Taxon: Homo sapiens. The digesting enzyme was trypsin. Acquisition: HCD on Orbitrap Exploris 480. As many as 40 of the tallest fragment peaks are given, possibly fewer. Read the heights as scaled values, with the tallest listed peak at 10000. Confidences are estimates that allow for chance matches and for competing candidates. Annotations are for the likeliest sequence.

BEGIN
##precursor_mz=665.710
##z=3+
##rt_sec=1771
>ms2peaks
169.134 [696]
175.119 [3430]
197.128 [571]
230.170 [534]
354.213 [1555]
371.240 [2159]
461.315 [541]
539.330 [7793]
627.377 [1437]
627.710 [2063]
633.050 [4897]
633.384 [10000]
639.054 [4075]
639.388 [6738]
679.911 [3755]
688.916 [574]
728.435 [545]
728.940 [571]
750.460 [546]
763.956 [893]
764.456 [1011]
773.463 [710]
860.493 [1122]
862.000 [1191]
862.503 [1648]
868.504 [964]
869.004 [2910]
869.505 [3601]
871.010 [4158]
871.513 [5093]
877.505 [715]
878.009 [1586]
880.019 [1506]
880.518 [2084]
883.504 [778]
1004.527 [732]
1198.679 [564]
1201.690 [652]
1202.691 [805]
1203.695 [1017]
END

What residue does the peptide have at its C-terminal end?
Arginine, written R.

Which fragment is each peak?
175.119  y1
354.213  y3-NH3
371.240  y3
461.315  b1
539.330  y5
633.050  precursor-H3PO4+++
633.384  precursor-H3PO4+++ isotope
679.911  b8-H3PO4++
728.435  b9-H3PO4++
728.940  b9-H3PO4++ isotope
763.956  b10-H3PO4++
764.456  b10-H3PO4++ isotope
862.000  b12-H3PO4++
862.503  b12-H3PO4++ isotope
1004.527  y11-H3PO4

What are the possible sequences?
[TMTpro]-RK[TMTpro]PNAGGS[Phospho]PAPVR [0.99]

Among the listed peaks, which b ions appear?
b1.

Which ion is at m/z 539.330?
Peak at m/z 539.330, assigned y5: the last 5 residues (PAPVR), charge 1+.

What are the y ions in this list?
y1, y3 and y5.